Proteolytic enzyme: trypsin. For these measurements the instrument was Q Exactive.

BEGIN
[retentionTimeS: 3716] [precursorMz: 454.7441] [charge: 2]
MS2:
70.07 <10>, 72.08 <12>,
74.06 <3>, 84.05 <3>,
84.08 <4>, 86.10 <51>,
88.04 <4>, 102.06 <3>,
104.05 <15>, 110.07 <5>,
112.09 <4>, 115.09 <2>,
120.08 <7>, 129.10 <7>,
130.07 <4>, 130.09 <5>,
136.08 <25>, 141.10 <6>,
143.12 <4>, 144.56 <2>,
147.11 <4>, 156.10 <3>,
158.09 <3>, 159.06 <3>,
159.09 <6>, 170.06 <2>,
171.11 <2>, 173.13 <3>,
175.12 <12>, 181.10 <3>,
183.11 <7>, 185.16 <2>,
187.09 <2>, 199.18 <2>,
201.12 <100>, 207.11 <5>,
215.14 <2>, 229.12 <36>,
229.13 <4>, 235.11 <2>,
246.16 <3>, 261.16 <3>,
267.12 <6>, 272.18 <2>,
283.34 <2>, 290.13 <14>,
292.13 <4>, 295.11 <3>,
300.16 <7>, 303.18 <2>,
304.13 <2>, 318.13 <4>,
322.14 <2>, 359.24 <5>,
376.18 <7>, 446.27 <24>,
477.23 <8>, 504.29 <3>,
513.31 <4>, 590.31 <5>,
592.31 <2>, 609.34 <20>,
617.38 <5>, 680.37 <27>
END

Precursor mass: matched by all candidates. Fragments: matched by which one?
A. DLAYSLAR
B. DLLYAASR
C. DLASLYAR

Answer: A
Count the b and y ions that match: 8 for A, 3 for B and 6 for C.

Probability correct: 99%
Peak identities: y1 +R = 175.12, y2 +A = 246.16, y3 +L = 359.24, y4 +S = 446.27, y5 +Y = 609.34, y6 +A = 680.37, b2 +DL = 229.12, b3 +A = 300.16, y1-NH3 = 158.09, y2-NH3 = 229.13, y5-NH3 = 592.31, a1 = 88.04, a2 = 201.12, internal AY-CO = 207.11, internal AY = 235.11, internal AYS-H2O = 304.13, internal AYS = 322.14, Imm-L/I = 86.10, Imm-R-NH3 = 112.09, Imm-Y = 136.08